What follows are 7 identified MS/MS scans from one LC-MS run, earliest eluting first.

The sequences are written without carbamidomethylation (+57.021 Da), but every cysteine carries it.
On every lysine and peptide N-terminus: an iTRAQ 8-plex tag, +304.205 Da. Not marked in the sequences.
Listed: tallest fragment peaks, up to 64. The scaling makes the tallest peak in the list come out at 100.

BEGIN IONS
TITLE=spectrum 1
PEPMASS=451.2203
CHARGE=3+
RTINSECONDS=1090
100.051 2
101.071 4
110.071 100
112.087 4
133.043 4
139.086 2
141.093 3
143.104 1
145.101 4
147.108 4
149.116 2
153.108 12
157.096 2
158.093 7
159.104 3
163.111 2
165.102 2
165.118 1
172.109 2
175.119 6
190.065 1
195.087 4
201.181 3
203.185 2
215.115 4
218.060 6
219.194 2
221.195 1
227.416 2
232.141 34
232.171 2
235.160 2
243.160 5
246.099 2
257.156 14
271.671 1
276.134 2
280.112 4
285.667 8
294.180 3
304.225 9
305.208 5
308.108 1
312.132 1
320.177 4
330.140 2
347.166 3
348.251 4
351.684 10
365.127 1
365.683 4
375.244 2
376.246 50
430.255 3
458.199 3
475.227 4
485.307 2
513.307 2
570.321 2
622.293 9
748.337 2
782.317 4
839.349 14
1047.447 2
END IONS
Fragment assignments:
| m/z | ion |
|---|---|
| 101.071 | immonium Q |
| 110.071 | immonium H |
| 112.087 | immonium R-NH3 |
| 133.043 | immonium C(cam) |
| 158.093 | y1-NH3+ |
| 175.119 | y1+ |
| 190.065 | int(GC-CO) |
| 195.087 | int(HG) |
| 215.115 | y2-NH3+ |
| 218.060 | int(GC) |
| 232.141 | y2+ |
| 257.156 | b2++ |
| 276.134 | int(FQ) |
| 280.112 | int(CF-CO) |
| 285.667 | b3++ |
| 308.108 | int(CF) |
| 330.140 | y3-NH3+ |
| 347.166 | y3+ |
| 348.251 | a1+ |
| 365.127 | int(GCF) |
| 365.683 | b4++ |
| 376.246 | b1+ |
| 458.199 | y4-NH3+ |
| 475.227 | y4+ |
| 485.307 | a2+ |
| 513.307 | b2+ |
| 570.321 | b3+ |
| 622.293 | y5+ |
| 782.317 | y6+ |
| 839.349 | y7+ |
Best candidate: AHGCFQDGR (99%)

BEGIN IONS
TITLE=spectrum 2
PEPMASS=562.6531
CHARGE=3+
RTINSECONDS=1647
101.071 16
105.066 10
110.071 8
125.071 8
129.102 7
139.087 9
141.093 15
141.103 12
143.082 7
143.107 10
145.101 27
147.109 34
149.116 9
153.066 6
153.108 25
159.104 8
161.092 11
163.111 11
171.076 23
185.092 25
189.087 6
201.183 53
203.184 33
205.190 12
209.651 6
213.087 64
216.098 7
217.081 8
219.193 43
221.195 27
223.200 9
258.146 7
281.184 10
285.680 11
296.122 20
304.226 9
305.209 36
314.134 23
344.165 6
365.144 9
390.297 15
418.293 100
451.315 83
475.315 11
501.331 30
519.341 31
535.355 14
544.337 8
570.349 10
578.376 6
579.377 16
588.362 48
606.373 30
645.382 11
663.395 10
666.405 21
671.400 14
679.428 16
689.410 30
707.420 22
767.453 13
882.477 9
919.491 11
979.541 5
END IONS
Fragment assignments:
| m/z | ion |
|---|---|
| 101.071 | immonium Q |
| 296.122 | int(TPD-H2O) |
| 305.209 | intact tag |
| 314.134 | int(TPD) |
| 390.297 | a1+ |
| 418.293 | b1+ |
| 451.315 | y1+ |
| 501.331 | b2-H2O+ |
| 519.341 | b2+ |
| 578.376 | a3+ |
| 579.377 | y2+ |
| 588.362 | b3-H2O+ |
| 606.373 | b3+ |
| 666.405 | y3+ |
| 679.428 | a4+ |
| 689.410 | b4-H2O+ |
| 707.420 | b4+ |
| 767.453 | y4+ |
| 882.477 | y5+ |
| 919.491 | b6+ |
| 979.541 | y6+ |
Best candidate: LTSTPDTSQK (99%)

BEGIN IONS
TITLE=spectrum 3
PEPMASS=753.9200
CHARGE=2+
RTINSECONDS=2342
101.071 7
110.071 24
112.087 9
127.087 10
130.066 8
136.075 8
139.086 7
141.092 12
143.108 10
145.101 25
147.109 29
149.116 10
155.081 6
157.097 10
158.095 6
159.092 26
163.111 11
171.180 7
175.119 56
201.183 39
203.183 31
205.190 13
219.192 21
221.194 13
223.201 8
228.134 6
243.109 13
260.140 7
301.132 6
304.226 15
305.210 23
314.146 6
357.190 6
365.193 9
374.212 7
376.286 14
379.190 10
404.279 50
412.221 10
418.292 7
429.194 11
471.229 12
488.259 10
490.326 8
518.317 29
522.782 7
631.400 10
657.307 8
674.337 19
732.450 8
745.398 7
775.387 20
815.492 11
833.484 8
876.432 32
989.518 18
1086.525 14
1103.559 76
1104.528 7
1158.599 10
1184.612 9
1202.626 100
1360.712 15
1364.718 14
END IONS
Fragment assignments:
| m/z | ion |
|---|---|
| 101.071 | immonium Q |
| 112.087 | immonium R-NH3 |
| 158.095 | y1-NH3+ |
| 159.092 | immonium W |
| 175.119 | y1+ |
| 228.134 | int(NL) |
| 243.109 | int(NQ) |
| 301.132 | int(WN) |
| 314.146 | int(NQA) |
| 357.190 | y3-NH3+ |
| 374.212 | y3+ |
| 376.286 | a1+ |
| 379.190 | y6-H2O++ |
| 404.279 | b1+ |
| 471.229 | y4-NH3+ |
| 488.259 | y4+ |
| 490.326 | a2+ |
| 518.317 | b2+ |
| 631.400 | b3+ |
| 657.307 | y5-NH3+ |
| 674.337 | y5+ |
| 732.450 | b4+ |
| 745.398 | precursor-NH3++ |
| 775.387 | y6+ |
| 815.492 | b5-H2O+ |
| 876.432 | y7+ |
| 989.518 | y8+ |
| 1086.525 | y9-NH3+ |
| 1103.559 | y9+ |
Best candidate: VNLTTWNQAR (99%)

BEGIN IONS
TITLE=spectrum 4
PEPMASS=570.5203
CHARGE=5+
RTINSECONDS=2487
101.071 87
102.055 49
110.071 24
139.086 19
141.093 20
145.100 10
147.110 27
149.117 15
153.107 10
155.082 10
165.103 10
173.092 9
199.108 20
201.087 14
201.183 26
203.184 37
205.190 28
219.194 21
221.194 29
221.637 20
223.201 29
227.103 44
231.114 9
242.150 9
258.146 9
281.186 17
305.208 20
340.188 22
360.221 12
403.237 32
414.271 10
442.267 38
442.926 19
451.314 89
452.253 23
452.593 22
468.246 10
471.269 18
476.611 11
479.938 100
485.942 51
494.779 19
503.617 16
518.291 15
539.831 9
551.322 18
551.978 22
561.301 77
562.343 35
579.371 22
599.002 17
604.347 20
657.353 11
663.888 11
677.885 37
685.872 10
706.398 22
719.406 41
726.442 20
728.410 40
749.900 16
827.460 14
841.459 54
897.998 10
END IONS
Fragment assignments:
| m/z | ion |
|---|---|
| 101.071 | immonium Q |
| 102.055 | immonium E |
| 110.071 | immonium H |
| 173.092 | int(AE-CO) |
| 199.108 | int(TP) |
| 201.087 | int(AE) |
| 221.637 | b1++ |
| 227.103 | int(PE) |
| 242.150 | int(LQ) |
| 305.208 | intact tag |
| 360.221 | b4+++ |
| 403.237 | b5+++ |
| 414.271 | a1+ |
| 442.267 | b1+ |
| 451.314 | y1+ |
| 452.253 | b6+++ |
| 485.942 | b7+++ |
| 518.291 | b8+++ |
| 539.831 | b4++ |
| 561.301 | b9+++ |
| 562.343 | y2-NH3+ |
| 579.371 | y2+ |
| 599.002 | b10+++ |
| 604.347 | b5++ |
| 677.885 | b6++ |
| 719.406 | b7-H2O++ |
| 726.442 | y3+ |
| 728.410 | b7++ |
| 841.459 | b9++ |
| 897.998 | b10++ |
Best candidate: HFGKEFTPELQAEFQK (99%)

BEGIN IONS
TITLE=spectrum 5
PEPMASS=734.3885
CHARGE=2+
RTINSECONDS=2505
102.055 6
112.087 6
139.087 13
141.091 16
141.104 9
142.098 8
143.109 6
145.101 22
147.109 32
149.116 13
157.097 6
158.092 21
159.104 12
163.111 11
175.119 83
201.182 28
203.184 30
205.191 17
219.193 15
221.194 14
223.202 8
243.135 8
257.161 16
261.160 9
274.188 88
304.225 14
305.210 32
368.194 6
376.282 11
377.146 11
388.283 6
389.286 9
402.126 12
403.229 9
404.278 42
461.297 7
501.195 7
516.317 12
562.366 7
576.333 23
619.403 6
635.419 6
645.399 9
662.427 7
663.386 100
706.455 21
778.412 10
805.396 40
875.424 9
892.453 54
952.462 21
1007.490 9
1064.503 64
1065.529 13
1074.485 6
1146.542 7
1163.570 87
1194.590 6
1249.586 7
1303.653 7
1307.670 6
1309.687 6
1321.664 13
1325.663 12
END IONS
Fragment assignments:
| m/z | ion |
|---|---|
| 102.055 | immonium E |
| 112.087 | immonium R-NH3 |
| 158.092 | y1-NH3+ |
| 175.119 | y1+ |
| 243.135 | int(LE) |
| 257.161 | y2-NH3+ |
| 261.160 | int(FL) |
| 274.188 | y2+ |
| 376.282 | a1+ |
| 377.146 | int(NDF) |
| 402.126 | int(GDND) |
| 403.229 | y3+ |
| 404.278 | b1+ |
| 461.297 | b2+ |
| 516.317 | y4+ |
| 576.333 | b3+ |
| 663.386 | y5+ |
| 778.412 | y6+ |
| 805.396 | b5+ |
| 875.424 | y7-NH3+ |
| 892.453 | y7+ |
| 952.462 | b6+ |
| 1007.490 | y8+ |
| 1064.503 | y9+ |
| 1194.590 | b8+ |
Best candidate: VGDNDFLEVR (99%)

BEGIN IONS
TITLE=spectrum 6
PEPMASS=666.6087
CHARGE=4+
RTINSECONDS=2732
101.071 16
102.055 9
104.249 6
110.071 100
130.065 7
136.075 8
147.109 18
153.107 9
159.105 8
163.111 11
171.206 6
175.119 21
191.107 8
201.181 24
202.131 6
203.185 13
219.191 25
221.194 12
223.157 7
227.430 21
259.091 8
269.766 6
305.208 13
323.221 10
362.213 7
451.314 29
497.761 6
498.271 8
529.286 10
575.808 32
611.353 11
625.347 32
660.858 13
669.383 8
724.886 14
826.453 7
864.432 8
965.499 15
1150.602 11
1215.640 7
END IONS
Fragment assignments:
| m/z | ion |
|---|---|
| 101.071 | immonium Q |
| 110.071 | immonium H |
| 175.119 | y1+ |
| 305.208 | intact tag |
| 362.213 | b3++ |
| 497.761 | b6++ |
| 529.286 | b12+++ |
| 575.808 | b8++ |
| 625.347 | b9++ |
| 660.858 | b10++ |
| 724.886 | b11++ |
| 826.453 | y15-H2O++ |
| 965.499 | y8+ |
| 1150.602 | b8+ |
| 1215.640 | y10+ |
Best candidate: FRDPSSVGVAQHLTNTVFIDR (90%)

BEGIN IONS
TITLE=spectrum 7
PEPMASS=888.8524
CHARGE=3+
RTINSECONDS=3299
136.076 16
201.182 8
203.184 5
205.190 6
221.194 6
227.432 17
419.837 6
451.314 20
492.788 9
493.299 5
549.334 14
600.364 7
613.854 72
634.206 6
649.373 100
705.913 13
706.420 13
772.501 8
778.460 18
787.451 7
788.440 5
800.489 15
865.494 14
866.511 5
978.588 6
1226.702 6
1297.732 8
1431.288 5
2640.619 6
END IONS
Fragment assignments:
| m/z | ion |
|---|---|
| 136.076 | immonium Y |
| 451.314 | y1+ |
| 492.788 | b6++ |
| 549.334 | b7++ |
| 613.854 | b8++ |
| 649.373 | b9++ |
| 705.913 | b10++ |
| 706.420 | b10++ iso1 |
| 772.501 | a4+ |
| 778.460 | y4+ |
| 787.451 | b11++ |
| 800.489 | b4+ |
| 865.494 | y5+ |
| 978.588 | y6+ |
| 1226.702 | b8+ |
| 1297.732 | b9+ |
Best candidate: REPIPSLEAIYLLSPTEK (99%)

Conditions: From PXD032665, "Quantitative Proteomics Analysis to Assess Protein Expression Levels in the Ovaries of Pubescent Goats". This one is from Capra hircus. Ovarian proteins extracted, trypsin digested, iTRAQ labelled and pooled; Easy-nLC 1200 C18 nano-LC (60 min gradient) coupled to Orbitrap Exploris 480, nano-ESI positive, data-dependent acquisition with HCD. Cleaved with trypsin.